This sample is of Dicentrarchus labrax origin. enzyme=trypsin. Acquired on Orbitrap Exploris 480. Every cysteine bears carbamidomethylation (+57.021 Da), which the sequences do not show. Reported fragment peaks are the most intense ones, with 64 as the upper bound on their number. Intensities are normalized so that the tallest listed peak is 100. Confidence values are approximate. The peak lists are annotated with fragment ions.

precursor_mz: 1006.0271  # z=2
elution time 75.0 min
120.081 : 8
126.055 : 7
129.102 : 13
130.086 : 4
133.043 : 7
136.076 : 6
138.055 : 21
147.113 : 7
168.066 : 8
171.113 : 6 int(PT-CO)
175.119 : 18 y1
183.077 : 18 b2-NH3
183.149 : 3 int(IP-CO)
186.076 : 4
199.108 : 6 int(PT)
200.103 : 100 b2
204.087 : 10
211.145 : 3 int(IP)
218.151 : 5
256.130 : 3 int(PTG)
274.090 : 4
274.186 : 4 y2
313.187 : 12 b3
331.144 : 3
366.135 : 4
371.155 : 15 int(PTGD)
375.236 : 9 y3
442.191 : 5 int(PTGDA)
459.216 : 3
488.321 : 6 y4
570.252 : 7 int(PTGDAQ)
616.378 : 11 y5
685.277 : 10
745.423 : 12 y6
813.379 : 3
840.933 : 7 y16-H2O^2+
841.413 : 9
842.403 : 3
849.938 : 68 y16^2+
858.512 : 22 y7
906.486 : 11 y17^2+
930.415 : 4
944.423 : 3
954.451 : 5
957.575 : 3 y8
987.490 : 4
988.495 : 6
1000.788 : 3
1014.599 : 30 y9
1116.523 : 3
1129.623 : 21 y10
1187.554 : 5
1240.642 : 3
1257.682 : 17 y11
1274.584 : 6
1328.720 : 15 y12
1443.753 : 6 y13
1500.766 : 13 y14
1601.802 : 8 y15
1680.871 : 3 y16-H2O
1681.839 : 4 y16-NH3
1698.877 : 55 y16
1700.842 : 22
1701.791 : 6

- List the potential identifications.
    AQIPTGDAQDGVLEQLTVR: very strong

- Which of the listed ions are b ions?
  b2 and b3.

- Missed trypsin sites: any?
  No site was missed.